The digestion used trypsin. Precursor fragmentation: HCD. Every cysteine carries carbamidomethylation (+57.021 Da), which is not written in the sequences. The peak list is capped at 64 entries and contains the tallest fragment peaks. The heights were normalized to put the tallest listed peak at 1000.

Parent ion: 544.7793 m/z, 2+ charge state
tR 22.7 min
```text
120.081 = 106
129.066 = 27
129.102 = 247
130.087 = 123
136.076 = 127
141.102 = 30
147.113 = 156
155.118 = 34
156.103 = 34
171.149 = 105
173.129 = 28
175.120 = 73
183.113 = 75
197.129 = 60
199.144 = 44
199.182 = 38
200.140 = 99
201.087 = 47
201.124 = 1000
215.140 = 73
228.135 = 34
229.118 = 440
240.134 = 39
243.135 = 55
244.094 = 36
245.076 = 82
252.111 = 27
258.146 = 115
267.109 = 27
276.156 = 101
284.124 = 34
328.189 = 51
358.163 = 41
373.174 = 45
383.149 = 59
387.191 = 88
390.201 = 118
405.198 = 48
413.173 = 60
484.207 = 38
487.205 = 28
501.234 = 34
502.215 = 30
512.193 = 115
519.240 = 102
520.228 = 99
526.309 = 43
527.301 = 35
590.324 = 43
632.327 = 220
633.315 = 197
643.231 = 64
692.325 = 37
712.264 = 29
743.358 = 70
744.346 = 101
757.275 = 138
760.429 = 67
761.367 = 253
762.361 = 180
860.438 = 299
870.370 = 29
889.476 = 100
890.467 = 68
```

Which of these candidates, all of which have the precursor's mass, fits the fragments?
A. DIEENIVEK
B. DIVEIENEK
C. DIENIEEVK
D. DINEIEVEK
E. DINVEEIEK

Candidate B.

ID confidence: 0.99
What each peak is:
129.102 y1-H2O
130.087 y1-NH3
147.113 y1
201.124 a2
215.140 EI-CO internal
229.118 b2
243.135 EI internal
244.094 EN internal
258.146 y2-H2O
276.156 y2
328.189 b3
373.174 y3-NH3
390.201 y3
501.234 y4-H2O
502.215 y4-NH3
519.240 y4
632.327 y5
743.358 y6-H2O
744.346 y6-NH3
761.367 y6
860.438 y7
Likely also present: MNHEMNIELDEEK (3+), giving b3 383.149, y3 405.198, b4 512.193, y4 520.228, b5 643.231, b6 757.275